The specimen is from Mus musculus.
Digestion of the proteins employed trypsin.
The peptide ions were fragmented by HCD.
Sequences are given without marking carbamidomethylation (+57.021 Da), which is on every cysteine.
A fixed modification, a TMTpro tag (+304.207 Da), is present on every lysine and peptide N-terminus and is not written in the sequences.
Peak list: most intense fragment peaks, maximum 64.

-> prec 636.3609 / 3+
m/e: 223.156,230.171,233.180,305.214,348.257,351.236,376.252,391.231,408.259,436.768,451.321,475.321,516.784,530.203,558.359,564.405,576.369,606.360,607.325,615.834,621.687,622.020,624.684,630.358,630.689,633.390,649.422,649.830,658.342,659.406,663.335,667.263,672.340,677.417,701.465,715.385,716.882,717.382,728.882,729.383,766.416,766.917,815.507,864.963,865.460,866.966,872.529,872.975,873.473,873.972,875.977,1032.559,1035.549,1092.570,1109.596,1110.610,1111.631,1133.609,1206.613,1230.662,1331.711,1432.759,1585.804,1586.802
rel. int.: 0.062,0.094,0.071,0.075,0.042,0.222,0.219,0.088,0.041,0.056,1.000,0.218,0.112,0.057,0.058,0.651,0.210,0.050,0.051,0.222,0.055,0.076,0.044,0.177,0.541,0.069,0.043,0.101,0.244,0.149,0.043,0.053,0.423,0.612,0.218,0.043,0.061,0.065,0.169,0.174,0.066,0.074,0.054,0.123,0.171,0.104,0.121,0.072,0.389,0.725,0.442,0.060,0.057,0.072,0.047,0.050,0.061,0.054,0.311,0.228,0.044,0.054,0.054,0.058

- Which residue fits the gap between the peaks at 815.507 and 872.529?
  Taking the difference yields 57.022, in agreement with glycine (G), residue mass 57.021.

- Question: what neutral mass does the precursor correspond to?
  1906.061 Da, from (m/z − 1.00728) × 3.

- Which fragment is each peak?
  451.321 → y1 +K
564.405 → y2 +I
701.465 → y3 +H
351.236 → y3(2+)
815.507 → y4 +N
408.259 → y4(2+)
872.529 → y5 +G
436.768 → y5(2+)
1032.559 → y6 +C
516.784 → y6(2+)
1133.609 → y7 +T
1230.662 → y8 +P
615.834 → y8(2+)
1331.711 → y9 +T
1432.759 → y10 +T
716.882 → y10(2+)
766.416 → y11(2+) +V
376.252 → b1 +A
475.321 → b2 +V
576.369 → b3 +T
677.417 → b4 +T
1035.549 → b7 +PTC
1092.570 → b8 +G
1206.613 → b9 +N
672.340 → b10(2+) +H
728.882 → b11(2+) +I
607.325 → y8-NH3(2+)
558.359 → b3-H2O
659.406 → b4-H2O
663.335 → b10-H2O(2+)
348.257 → a1
649.422 → a4
630.358 → prec-H2O(3+)
630.689 → prec-NH3(3+)
530.203 → internal-PTCGN
667.263 → internal-PTCGNH
305.214 → intact tag
717.382 → y10(2+) iso1
729.383 → b11(2+) iso1
766.917 → y11(2+) iso1

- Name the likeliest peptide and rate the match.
  AVTTPTCGNHIK
Estimated confidence: 99%

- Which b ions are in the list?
  b1, b2, b3, b4, b7, b8, b9, b10 and b11.